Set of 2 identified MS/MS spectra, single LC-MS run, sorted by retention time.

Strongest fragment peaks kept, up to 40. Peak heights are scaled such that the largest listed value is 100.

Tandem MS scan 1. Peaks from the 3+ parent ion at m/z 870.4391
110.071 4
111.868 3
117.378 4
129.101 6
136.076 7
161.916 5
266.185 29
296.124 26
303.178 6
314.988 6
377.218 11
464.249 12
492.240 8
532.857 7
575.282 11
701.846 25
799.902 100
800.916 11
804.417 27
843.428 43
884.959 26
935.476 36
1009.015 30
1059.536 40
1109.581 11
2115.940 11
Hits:
- (pyro)-QSPPVTFTGIPVSPTHHPVGTGEQR (90%)
Marked peaks:
y2: 303.178
y8: 843.428
y13^2+: 701.846
y15^2+: 799.902
y17^2+: 884.959
y18^2+: 935.476
y19^2+: 1009.015
y20^2+: 1059.536
y23^3+: 804.417
b3: 296.124
b5: 492.240
b6-18: 575.282
a5: 464.249
imm. H: 110.071

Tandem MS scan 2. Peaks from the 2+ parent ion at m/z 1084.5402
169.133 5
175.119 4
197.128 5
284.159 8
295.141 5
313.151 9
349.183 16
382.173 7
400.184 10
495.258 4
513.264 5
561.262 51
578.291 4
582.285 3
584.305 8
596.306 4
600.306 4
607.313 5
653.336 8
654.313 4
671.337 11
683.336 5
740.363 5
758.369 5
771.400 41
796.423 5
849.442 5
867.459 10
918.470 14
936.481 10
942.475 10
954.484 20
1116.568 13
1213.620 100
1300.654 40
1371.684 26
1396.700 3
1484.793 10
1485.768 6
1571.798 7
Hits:
- PVSPSQSLASPPTFPIPDSSR via the M+1 peak (90%)
Marked peaks:
y1: 175.119
y3: 349.183
y5: 561.262
y7: 771.400
y8: 918.470
y10: 1116.568
y11: 1213.620
y11^2+: 607.313
y12: 1300.654
y13: 1371.684
y14: 1484.793
y15: 1571.798
y18^2+: 942.475
b2: 197.128
b3: 284.159
b6: 596.306
b7: 683.336
b8: 796.423
b9: 867.459
b10: 954.484
b14: 1396.700
b6-18: 578.291
b9-18: 849.442
b10-18: 936.481
a2: 169.133
int(PSQ-18): 295.141
int(PSQ): 313.151
int(SPSQ): 400.184
int(PSQSL): 513.264
int(PSQSLA): 584.305

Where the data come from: Sample source (organism): Homo sapiens. These are HCD spectra.